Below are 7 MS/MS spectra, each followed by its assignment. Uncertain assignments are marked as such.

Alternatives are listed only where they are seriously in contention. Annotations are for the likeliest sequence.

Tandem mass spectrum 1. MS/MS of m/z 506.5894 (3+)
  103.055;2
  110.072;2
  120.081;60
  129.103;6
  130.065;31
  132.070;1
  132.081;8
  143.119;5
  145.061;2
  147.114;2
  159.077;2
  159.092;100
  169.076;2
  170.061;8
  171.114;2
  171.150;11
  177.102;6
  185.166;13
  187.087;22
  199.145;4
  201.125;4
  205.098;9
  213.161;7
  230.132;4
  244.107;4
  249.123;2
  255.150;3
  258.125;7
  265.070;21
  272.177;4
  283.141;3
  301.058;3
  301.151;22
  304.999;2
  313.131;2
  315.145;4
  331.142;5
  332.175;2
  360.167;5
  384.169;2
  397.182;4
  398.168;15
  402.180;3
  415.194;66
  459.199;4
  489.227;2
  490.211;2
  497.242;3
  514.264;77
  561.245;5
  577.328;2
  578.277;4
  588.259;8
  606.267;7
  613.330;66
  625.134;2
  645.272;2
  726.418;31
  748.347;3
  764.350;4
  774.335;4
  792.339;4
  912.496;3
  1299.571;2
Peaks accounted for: 120.081 -> immonium F, 129.103 -> y1-H2O, 145.061 -> internal GS, 147.114 -> y1, 159.092 -> immonium W, 171.150 -> internal VV-CO, 177.102 -> a2, 185.166 -> internal LV-CO, 187.087 -> b2-H2O, 199.145 -> internal VV, 205.098 -> b2, 213.161 -> internal LV, 244.107 -> internal GW, 249.123 -> y5-NH3²⁺, 258.125 -> internal WA, 283.141 -> y3-H2O, 301.151 -> y3, 315.145 -> internal GWA, 331.142 -> b4-H2O, 397.182 -> y4-H2O, 398.168 -> y4-NH3, 402.180 -> internal SGWA, 415.194 -> y4, 497.242 -> y5-NH3, 514.264 -> y5, 578.277 -> a6, 588.259 -> b6-H2O, 606.267 -> b6, 613.330 -> y6, 726.418 -> y7, 764.350 -> a7, 774.335 -> b7-H2O, 792.339 -> b7, 912.496 -> y8
Sequence: FGSGWAWLVVNN(-nh3)GK (70%)

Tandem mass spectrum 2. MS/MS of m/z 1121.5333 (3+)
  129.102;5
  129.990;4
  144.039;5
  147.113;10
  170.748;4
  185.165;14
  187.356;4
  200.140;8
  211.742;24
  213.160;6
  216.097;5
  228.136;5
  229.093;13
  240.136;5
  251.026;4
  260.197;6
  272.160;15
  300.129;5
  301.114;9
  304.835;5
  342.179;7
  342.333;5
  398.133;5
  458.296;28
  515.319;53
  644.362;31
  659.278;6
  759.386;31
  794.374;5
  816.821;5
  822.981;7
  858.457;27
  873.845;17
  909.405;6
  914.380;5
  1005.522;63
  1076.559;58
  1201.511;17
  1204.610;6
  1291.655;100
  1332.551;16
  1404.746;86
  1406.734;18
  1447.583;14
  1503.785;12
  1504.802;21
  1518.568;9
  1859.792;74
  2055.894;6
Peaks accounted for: 129.102 -> y1-H2O, 147.113 -> y1, 185.165 -> internal LV-CO, 200.140 -> internal NL-CO, 213.160 -> internal LV, 216.097 -> internal SQ, 228.136 -> internal NL, 229.093 -> internal NN, 260.197 -> y2, 272.160 -> b3, 300.129 -> internal ANN, 301.114 -> internal DAN, 342.179 -> internal NNL, 458.296 -> y4, 515.319 -> y5, 644.362 -> y6, 759.386 -> y7, 794.374 -> b8, 816.821 -> b15²⁺, 858.457 -> y8, 873.845 -> b16²⁺, 909.405 -> b9, 1005.522 -> y9, 1076.559 -> y10, 1201.511 -> b11, 1204.610 -> y11, 1291.655 -> y12, 1332.551 -> b12, 1404.746 -> y13, 1447.583 -> b13, 1503.785 -> y14, 1859.792 -> b17
Sequence: SAIANAEHN(deam)YEMDANNLVISQAFVDEGPTLK (85%) or SAIAN(deam)AEHNYEMDANNLVISQAFVDEGPTLK (15%)
Positional isomers that this scan does not fully resolve.
Modified residues: deamidation on N9 | Molecular formula: C145H224N38O52S | Intensity explained: 85% | Backbone bonds with an ion: 21 of 30

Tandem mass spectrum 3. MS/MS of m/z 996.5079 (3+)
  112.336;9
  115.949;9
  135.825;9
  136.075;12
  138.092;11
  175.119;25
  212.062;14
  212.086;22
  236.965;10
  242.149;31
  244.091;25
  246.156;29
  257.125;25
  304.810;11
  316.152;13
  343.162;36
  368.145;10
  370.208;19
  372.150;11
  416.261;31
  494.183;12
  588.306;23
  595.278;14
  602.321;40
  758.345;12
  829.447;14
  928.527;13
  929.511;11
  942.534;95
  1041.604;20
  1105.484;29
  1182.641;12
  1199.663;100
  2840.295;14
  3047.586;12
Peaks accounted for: -
Sequence: none found

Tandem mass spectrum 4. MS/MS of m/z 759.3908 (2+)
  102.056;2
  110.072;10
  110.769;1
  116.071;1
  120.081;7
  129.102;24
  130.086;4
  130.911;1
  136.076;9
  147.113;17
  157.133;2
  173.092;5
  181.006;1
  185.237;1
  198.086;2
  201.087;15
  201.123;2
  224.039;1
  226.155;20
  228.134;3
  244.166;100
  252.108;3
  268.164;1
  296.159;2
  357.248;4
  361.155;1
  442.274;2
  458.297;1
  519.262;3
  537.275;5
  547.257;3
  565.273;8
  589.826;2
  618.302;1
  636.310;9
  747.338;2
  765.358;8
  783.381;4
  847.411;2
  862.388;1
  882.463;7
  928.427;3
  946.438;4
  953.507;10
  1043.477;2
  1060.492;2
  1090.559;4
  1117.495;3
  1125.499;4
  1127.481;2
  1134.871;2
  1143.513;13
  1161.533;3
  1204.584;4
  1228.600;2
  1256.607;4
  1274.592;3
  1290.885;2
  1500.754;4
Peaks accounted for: 102.056 -> a1, 110.072 -> immonium H, 120.081 -> immonium F, 129.102 -> y1-H2O, 130.086 -> y1-NH3, 136.076 -> immonium Y, 147.113 -> y1, 173.092 -> a2, 201.087 -> b2, 226.155 -> y2-H2O, 228.134 -> internal LN, 244.166 -> y2, 252.108 -> internal NH, 296.159 -> b3-H2O, 357.248 -> y3, 458.297 -> y4, 537.275 -> y9-NH3²⁺, 547.257 -> b5-H2O, 565.273 -> b5, 618.302 -> b6-H2O, 636.310 -> b6, 765.358 -> b7-H2O, 783.381 -> b7, 882.463 -> y7, 928.427 -> b8-H2O, 946.438 -> b8, 953.507 -> y8, 1060.492 -> b9, 1090.559 -> y9, 1143.513 -> b10-H2O, 1161.533 -> b10, 1256.607 -> b11-H2O
Sequence: EALNHAFYNTLPK (99%)
Modified residues: none | Molecular formula: C70H104N18O20 | Intensity explained: 85% | Backbone bonds with an ion: 10 of 12

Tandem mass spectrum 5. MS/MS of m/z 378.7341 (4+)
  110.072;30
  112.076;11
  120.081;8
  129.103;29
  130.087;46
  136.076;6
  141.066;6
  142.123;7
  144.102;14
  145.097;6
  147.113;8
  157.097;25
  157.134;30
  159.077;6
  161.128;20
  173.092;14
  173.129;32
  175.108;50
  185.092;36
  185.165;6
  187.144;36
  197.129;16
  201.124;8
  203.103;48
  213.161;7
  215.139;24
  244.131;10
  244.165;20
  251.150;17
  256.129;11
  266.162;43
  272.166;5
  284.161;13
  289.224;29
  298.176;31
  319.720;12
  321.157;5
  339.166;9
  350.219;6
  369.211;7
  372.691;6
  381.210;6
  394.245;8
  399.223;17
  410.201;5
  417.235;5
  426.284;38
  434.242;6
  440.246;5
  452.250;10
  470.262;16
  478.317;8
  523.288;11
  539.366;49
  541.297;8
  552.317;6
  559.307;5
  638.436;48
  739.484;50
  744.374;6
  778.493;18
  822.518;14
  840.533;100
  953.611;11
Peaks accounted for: 110.072 -> immonium H, 129.103 -> y1-H2O, 130.087 -> y1-NH3, 145.097 -> internal TA-CO, 147.113 -> y1, 173.092 -> internal TA, 173.129 -> internal TV-CO, 175.108 -> a2, 185.092 -> b2-H2O, 185.165 -> internal VL-CO, 187.144 -> internal TL-CO, 197.129 -> internal TL-H2O, 201.124 -> internal TV, 203.103 -> b2, 213.161 -> internal VL, 215.139 -> internal TL, 244.131 -> internal TAA, 251.150 -> internal LH, 289.224 -> y2, 298.176 -> b3-H2O, 319.720 -> y5²⁺, 350.219 -> internal VLH, 399.223 -> b4-H2O, 417.235 -> b4, 426.284 -> y3, 470.262 -> b5-H2O, 539.366 -> y4, 541.297 -> b6-H2O, 559.307 -> b6, 638.436 -> y5, 739.484 -> y6, 822.518 -> y7-H2O, 840.533 -> y7, 953.611 -> y8
Sequence: TTLTAAITTVLHK(me)K (85%) or TTLTAAITTVLHKK(me) (5%)
Positional isomers that this scan does not fully resolve.
Modified residues: methylation on K13 | Molecular formula: C68H122N18O20 | Intensity explained: 72% | Backbone bonds with an ion: 10 of 13

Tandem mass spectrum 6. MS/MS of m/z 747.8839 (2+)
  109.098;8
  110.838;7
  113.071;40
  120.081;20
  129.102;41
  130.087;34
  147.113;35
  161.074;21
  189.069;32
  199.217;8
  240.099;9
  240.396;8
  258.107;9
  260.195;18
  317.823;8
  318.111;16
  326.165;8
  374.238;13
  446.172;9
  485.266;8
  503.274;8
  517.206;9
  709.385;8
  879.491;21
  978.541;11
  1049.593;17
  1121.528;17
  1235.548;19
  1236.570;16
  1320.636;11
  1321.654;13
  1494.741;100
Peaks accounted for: 129.102 -> y1-H2O, 130.087 -> y1-NH3, 147.113 -> y1, 161.074 -> a2, 189.069 -> b2, 240.099 -> internal EQ-H2O, 258.107 -> internal EQ, 260.195 -> y2, 318.111 -> b3, 374.238 -> y3, 446.172 -> b4, 517.206 -> b5, 709.385 -> y6, 879.491 -> y8, 1049.593 -> y10, 1121.528 -> b11
Sequence: GMEQAVAVAIENLK and a sodium ion in place of a proton (+21.982 Da), position not fixed by the fragments (90%)

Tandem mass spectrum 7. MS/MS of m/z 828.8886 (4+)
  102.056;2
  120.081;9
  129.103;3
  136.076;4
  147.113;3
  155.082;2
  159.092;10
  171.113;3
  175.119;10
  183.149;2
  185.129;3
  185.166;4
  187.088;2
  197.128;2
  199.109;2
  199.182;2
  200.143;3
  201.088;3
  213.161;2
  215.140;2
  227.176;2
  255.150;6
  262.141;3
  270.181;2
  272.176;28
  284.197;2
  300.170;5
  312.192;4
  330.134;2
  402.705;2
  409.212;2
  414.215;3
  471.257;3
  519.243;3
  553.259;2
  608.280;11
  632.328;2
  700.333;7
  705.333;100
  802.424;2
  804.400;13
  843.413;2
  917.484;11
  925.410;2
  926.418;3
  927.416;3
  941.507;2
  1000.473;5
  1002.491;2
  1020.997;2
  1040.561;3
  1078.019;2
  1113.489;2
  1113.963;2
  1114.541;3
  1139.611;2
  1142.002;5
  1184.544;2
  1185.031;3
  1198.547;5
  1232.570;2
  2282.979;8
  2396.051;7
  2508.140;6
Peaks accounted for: 102.056 -> immonium E, 120.081 -> immonium F, 155.082 -> internal PG, 159.092 -> immonium W, 171.113 -> internal GI, 175.119 -> y1, 185.129 -> internal IA, 185.166 -> internal IV-CO, 197.128 -> internal VP, 199.182 -> internal II-CO, 201.088 -> internal AE, 213.161 -> internal IV, 215.140 -> internal LT, 227.176 -> internal II, 272.176 -> a2, 284.197 -> internal GII, 300.170 -> b2, 402.705 -> y8²⁺, 414.215 -> b3, 608.280 -> y6, 705.333 -> y7, 804.400 -> y8, 917.484 -> y9, 926.418 -> b8-NH3, 927.416 -> b8-NH3+i, 2282.979 -> b21, 2396.051 -> b22
Sequence: WINAEEVTENNIAELTSGTDGIIVPGGFGDR, carrying a calcium ion in place of two protons (+37.947 Da) at an undetermined site (40%)

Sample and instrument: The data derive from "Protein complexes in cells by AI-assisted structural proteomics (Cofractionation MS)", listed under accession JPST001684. Sample origin: Bacillus subtilis subsp. subtilis str. 168. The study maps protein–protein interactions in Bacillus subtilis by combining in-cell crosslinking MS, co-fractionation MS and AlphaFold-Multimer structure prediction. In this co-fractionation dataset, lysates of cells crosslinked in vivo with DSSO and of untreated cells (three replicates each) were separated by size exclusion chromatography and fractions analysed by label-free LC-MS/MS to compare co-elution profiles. The digestion used trypsin. Mass spectrometer: Q Exactive.